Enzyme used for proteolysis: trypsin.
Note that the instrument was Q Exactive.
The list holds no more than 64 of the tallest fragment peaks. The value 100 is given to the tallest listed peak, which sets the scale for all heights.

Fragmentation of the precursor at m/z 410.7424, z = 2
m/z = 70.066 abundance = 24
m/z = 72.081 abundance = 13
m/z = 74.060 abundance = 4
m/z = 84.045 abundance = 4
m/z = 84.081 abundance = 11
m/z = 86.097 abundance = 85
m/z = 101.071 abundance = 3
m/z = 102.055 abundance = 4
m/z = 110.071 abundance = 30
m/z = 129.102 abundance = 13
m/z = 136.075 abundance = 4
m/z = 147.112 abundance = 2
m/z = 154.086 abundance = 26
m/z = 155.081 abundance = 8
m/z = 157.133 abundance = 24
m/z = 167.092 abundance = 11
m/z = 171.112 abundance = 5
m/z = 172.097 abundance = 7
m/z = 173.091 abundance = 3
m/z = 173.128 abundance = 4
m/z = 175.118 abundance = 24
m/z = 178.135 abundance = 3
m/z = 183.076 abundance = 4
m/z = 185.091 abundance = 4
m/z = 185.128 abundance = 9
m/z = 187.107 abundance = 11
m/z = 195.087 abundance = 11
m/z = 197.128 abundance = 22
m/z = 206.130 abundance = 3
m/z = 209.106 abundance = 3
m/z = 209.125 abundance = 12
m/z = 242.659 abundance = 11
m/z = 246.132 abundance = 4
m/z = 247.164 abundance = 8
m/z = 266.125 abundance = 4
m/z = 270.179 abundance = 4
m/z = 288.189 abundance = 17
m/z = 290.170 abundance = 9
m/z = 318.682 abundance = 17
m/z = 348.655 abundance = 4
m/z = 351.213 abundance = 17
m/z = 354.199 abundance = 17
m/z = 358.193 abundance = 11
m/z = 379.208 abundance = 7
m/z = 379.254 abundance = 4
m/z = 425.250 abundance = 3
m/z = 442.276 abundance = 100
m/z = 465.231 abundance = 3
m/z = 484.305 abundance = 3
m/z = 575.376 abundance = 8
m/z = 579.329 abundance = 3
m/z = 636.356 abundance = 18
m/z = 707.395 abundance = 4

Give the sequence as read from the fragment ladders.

The precursor has m/z 410.7424 and charge 2+, which gives a neutral mass of 819.470 Da.

In the y series, reading runs from the C-terminus and begins at water plus a proton (19.018):
y1 175.118: +156.100 = R
y(n) 442.276: +267.158 = an unresolved gap
y(n) 579.329: +137.053 = H
y(n) 636.356: +57.027 = G
y(n) 707.395: +71.039 = A
Spacing between the final y ion and MH+: 113.08 = L/I

From the N-terminus, the b series, with one proton (1.007) as its origin:
b2 185.128: +184.121 = maybe A + L/I; order not shown
b4 379.208: +194.080 = maybe G + H; order not shown

The steps fix LAGH[267.158]R, where a mass stands for residues that they leave open. Any L could be I.

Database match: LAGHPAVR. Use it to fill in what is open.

PAV accounts for the 267.158 gap (calc. 267.158).
Total: 819.472 Da calculated, 819.470 Da from the precursor.

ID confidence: almost certain
Labelled peaks:
70.07: imm P
72.08: imm V
86.10: imm L/I
110.07: imm H
157.13: a2
167.09: internal GH-CO
171.11: internal AV
175.12: y1
185.13: b2
195.09: internal GH
266.13: internal AGH
290.17: y5 2+
318.68: y6 2+
351.21: a4
354.20: y7 2+
379.21: b4
425.25: y4-NH3
442.28: y4
579.33: y5
636.36: y6
707.40: y7